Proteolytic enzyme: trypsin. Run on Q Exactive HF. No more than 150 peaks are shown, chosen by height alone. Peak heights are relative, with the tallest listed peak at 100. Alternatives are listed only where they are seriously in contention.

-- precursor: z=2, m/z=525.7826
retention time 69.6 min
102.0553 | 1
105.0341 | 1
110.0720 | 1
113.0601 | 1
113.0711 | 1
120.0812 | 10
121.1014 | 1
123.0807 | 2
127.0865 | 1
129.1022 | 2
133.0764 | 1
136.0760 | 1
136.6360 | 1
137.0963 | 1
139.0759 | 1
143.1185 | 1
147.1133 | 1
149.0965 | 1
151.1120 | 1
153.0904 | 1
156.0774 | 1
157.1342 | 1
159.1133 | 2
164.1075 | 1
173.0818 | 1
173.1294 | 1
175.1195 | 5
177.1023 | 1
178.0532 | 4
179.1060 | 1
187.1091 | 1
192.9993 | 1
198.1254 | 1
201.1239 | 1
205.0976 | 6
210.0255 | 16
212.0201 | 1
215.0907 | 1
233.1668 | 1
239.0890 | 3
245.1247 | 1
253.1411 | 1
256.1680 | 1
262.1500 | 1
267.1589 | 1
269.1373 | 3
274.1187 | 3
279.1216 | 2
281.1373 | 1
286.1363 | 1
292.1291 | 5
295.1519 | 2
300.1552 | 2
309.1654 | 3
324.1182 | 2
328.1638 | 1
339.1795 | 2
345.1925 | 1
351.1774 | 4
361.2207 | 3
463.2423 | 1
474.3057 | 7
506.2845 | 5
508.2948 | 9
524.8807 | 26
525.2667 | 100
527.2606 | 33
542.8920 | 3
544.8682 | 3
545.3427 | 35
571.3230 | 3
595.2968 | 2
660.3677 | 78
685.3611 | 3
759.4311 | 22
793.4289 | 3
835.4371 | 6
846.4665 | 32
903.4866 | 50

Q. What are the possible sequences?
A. FGSVDALVSR
Confidence in the match: 0.99
Other contenders: nothing close

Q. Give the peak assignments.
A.
m/z 175.1195: y1
m/z 262.1500: y2
m/z 361.2207: y3
m/z 474.3057: y4
m/z 545.3427: y5
m/z 660.3677: y6
m/z 759.4311: y7
m/z 846.4665: y8
m/z 903.4866: y9
m/z 205.0976: b2
m/z 292.1291: b3
m/z 245.1247: y2-17
m/z 274.1187: b3-18
m/z 177.1023: a2
m/z 159.1133: int. SV-28
m/z 187.1091: int. SV
m/z 300.1552: int. DAL
m/z 120.0812: imm(F)

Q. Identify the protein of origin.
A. riboflavin kinase (CHLRE_01g025250v5, A0A2K3E6B3), residues 354 to 363.